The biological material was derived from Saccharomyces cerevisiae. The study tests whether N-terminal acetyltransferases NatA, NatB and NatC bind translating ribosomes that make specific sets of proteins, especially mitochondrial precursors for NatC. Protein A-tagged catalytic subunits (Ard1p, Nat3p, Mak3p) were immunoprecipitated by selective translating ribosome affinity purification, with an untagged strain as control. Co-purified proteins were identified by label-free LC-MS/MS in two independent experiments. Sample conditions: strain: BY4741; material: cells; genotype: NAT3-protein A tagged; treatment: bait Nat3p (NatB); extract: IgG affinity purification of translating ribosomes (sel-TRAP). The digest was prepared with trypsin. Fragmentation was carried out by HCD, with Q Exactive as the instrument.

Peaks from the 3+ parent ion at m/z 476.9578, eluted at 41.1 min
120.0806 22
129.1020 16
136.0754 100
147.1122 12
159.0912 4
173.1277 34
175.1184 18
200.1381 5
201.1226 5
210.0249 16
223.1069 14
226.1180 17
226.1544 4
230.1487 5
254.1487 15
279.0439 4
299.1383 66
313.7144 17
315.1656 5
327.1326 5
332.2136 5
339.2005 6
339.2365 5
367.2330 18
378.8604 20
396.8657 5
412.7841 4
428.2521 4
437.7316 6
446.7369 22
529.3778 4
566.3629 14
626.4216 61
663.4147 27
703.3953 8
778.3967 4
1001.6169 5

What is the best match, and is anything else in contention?
SLNLPQLPPPKPK
ID confidence: 99%

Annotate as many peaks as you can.
173.1277 is a2; 663.4147 is y6; 129.1020 is y1-H2O; 566.3629 is y5; 147.1122 is y1; 332.2136 is y6(2+); 201.1226 is b2; 1001.6169 is y9; 315.1656 is b3; 428.2521 is b4; 226.1544 is y2-H2O